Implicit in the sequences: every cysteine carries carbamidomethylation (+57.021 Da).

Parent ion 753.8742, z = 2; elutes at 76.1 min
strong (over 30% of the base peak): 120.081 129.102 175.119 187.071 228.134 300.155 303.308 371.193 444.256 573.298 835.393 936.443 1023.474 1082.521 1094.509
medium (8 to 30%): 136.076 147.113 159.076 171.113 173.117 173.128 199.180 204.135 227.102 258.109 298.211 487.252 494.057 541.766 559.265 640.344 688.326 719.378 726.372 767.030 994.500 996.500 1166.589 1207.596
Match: GEIIASTFDEPATR
Assignment confidence: 99%
Monoisotopic mass: 1505.7362 Da | Error: -1.6 ppm | Share of listed intensity explained: 59% | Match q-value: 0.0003 | Precursor neutral mass: 1505.734 Da | Residues the ladder does not order: G1-E2, P11-T13
Explained peaks: 120.081 = imm F, 159.076 = a2, 175.119 = y1, 187.071 = b2, 227.102 = int. EP, 298.211 = int. IIA, 300.155 = b3, 444.256 = y4, 573.298 = y5, 688.326 = y6, 835.393 = y7, 936.443 = y8, 1023.474 = y9, 1094.509 = y10, 1207.596 = y11

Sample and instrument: Peptides were produced with trypsin as the protease. The mass spectrometer used for acquisition was Q Exactive HF.